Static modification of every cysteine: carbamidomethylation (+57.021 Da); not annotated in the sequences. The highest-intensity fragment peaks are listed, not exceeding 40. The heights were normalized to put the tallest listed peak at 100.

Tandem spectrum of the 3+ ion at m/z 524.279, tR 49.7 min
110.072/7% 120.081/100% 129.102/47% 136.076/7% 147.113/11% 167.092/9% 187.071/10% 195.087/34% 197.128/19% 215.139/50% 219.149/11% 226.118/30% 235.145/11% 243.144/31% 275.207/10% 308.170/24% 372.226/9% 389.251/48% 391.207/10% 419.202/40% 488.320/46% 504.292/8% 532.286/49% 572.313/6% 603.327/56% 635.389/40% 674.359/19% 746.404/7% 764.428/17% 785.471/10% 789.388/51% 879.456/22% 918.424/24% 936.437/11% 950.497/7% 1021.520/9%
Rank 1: ELGHLAADEFVNKK [0.99]
Mods: none
Elemental formula: C70H111N19O22
Order not fixed by the main ion series: E1-L5
Peak identities: y1 147.113 | y2 275.207 | y3 389.251 | y4 488.320 | y5 635.389 | y6 764.428 | y7 879.456 | y8 950.497 | y9 1021.520 | b9 936.437 | y1-18 129.102 | y3-17 372.226 | b4-18 419.202 | b5-18 532.286 | b6-18 603.327 | b7-18 674.359 | b8-18 789.388 | b9-18 918.424 | a2 215.139 | internal GH-28 167.092 | internal AD 187.071 | internal GH 195.087 | internal NK 243.144 | internal LGH 308.170 | H immonium 110.072 | F immonium 120.081

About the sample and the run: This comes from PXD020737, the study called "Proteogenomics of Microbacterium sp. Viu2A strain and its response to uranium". The sample originates from Microbacterium sp. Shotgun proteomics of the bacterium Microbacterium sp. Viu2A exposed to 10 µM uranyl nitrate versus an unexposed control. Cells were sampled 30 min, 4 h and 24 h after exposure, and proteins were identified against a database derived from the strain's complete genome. Conditions of this sample: strain: Viu2A. Enzyme: trypsin. Instrument used: Q Exactive HF.